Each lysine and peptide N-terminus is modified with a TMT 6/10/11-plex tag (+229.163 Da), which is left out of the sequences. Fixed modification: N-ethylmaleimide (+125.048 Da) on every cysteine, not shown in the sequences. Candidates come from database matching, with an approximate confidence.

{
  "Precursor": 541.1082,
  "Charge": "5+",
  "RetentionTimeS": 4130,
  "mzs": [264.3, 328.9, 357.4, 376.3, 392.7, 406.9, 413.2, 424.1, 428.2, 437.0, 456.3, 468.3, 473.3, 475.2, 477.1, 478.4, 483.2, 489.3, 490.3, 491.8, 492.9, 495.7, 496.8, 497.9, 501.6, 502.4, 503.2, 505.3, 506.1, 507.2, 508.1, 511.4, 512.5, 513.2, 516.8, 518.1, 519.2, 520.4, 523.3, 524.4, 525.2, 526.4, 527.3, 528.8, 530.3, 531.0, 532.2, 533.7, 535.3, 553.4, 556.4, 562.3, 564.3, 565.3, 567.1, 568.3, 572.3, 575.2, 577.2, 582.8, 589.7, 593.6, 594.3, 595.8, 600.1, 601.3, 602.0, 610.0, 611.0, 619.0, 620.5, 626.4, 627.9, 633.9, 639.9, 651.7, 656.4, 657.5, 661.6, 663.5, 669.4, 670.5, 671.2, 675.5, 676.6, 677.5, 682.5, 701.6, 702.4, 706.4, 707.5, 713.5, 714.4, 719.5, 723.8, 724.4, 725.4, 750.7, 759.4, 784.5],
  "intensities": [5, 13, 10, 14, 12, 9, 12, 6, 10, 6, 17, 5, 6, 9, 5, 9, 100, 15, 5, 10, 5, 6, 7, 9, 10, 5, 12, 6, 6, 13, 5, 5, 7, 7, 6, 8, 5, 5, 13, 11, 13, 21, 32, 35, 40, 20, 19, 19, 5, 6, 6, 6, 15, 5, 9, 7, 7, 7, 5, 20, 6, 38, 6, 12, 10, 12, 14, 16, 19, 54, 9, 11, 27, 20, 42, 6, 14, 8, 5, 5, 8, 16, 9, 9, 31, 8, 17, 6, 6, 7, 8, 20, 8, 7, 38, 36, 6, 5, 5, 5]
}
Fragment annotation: a2 (428.2); b2 (456.3); y10^3 (483.2); b3 (527.3); y4 (564.3); y4 isotope (565.3); b11-18^2 (619.0); b11^2 (627.9); y15^3 (639.9); b4 (656.4); b12^2 (676.6); b5 (713.5); b5 isotope (714.4); y10^2 (723.8); b6 (784.5)
Best hit: IIAEGANGPTTPEADKIFLER as its M+1 isotope
Confidence in the match: very strong
Other contenders: none found
PTMs: only the fixed ones
Elemental formula: C115[13C]8H200N28[15N]2O37
Backbone bonds with an ion: 8 of 20
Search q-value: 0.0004
Source protein: Glutamate dehydrogenase 1, mitochondrial (Glud1, P26443)
Protein's organism: Mus musculus

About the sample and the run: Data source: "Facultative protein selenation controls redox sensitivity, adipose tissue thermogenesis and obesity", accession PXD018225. Derived from Mus musculus. Protein digestion was performed with trypsin. Spectra from LTQ Orbitrap Velos, fragmentation method CID. Fragment m/z values are accurate only to about 0.5.